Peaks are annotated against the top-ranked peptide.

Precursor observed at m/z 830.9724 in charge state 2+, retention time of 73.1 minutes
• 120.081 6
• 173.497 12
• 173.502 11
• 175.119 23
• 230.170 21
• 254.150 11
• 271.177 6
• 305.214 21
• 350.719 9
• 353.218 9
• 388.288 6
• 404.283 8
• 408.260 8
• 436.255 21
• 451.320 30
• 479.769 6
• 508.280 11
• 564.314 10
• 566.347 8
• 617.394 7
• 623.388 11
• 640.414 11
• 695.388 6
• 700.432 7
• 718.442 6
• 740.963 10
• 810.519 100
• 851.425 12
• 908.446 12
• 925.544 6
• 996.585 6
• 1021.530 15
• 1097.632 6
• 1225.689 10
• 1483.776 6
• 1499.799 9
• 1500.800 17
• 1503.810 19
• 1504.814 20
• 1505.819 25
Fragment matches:
ion	m/z
y1	175.119
y6	640.414
y8	810.519
y9	925.544
y10	996.585
y11	1097.632
y12	1225.689
b1	436.255
b2	564.314
b5	851.425
b6	908.446
b7	1021.530
y2-NH3	271.177
y6-NH3	623.388
a1	408.260
PVG internal	254.150
PVGV internal	353.218
whole tag	305.214
Call: (+304.21)-MQTADGLPVGVLR
ID confidence: firm
Mods: a TMTpro tag on the N-terminus; Calculated mass: 1659.9303 Da; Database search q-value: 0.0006; Protein: La ribonucleoprotein domain family, member 6 (Predicted) (Larp6, A6J549); Position in protein: 458-470; Residues whose order the peaks leave open: P8-L12

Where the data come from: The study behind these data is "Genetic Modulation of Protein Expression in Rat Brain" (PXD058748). Taxonomy: Rattus norvegicus. Proteolytic enzyme: trypsin. Recorded with HCD fragmentation (instrument: Orbitrap Fusion).